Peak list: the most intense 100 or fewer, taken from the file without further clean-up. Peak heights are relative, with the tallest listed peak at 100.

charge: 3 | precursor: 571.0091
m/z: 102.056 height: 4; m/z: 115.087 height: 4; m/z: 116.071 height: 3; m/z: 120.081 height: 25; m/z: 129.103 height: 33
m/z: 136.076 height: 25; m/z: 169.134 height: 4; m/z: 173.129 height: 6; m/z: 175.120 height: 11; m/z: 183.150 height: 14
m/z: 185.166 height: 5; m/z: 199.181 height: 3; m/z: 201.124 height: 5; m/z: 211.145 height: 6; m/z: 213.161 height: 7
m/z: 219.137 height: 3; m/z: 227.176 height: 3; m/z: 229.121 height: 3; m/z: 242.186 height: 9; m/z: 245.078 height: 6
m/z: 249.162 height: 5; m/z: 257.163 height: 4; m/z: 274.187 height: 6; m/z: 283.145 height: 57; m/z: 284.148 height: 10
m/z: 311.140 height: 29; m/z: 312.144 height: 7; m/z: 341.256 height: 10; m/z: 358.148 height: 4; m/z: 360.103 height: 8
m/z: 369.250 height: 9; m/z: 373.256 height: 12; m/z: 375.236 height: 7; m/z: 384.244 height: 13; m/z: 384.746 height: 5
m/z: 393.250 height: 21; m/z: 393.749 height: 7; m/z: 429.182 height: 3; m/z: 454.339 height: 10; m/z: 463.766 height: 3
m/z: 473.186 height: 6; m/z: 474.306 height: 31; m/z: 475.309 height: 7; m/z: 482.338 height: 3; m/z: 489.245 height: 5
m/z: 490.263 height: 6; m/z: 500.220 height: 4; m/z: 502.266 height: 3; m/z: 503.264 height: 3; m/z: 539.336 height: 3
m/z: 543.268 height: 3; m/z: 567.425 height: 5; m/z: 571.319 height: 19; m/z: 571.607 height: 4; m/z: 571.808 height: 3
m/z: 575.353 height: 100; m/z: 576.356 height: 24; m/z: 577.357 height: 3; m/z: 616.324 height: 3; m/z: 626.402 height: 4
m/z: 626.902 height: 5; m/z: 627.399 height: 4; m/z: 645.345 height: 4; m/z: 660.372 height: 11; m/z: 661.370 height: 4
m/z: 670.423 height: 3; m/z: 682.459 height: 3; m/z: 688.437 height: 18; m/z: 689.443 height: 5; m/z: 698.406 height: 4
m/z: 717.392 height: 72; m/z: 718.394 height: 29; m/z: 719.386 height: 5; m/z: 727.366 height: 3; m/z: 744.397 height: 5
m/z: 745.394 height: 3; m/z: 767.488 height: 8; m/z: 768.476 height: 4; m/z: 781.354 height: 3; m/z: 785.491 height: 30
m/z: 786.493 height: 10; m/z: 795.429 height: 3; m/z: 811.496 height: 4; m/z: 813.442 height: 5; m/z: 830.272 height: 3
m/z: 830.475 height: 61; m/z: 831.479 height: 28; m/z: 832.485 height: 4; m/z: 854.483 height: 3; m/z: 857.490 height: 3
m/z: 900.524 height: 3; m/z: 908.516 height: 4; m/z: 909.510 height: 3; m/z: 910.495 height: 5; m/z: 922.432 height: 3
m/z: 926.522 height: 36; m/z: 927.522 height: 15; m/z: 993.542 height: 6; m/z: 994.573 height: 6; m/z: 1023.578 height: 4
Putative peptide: LKVIIDEDPLTTVVR
Conf.: 99%
Modifications: none; Calculated mass: 1709.9927 Da; Precursor error: +7.4 ppm; Cleavages seen: 13 of 14; Protein: Cell shape-determining protein MreB (mreB-2, Q72BF5); Residues: 308-322; Residues the ladder does not order: L1-K2
Peak identities: y1+ at 175.120, y2+ at 274.187, y3+ at 373.256, y4+ at 474.306, y5+ at 575.353, y6+ at 688.437, y7+ at 785.491, y7++ at 393.250, y8+ at 900.524, b2+ at 242.186, b3+ at 341.256, b4+ at 454.339, b5+ at 567.425, b6+ at 682.459, b7+ at 811.496, b8+ at 926.522, b8++ at 463.766, b9+ at 1023.578, y2-NH3+ at 257.163, y6-H2O+ at 670.423, y7-H2O+ at 767.488, y7-H2O++ at 384.244, b8-H2O+ at 908.516, int. DED at 360.103, int. IDED at 473.186, imm E at 102.056, y7-H2O++ 13C at 384.746, y7++ 13C at 393.749, y4+ 13C at 475.309, y5+ 13C at 576.356, y5+ 13C2 at 577.357, y6+ 13C at 689.443, y7+ 13C at 786.493, b8+ 13C at 927.522
Probably mixed in: FYIGGIDSIR, 2+, precursor 570.81. Ions: b2+ at 311.140, y3+ at 375.236, y4+ at 490.263, y6+ at 660.372, y7+ at 717.392, y8+ at 830.475, y9+ at 993.542

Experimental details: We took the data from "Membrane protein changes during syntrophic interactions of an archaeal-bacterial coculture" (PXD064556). Organisms in this study: Nitratidesulfovibrio vulgaris str. Hildenborough and Methanococcus maripaludis S2. Experimental condition: material: whole cells; medium: CCMA medium, anaerobic, 37 °C; time: stationary phase. For digestion, trypsin was used. The spectra come from Orbitrap Exploris 480, and fragmentation was by HCD.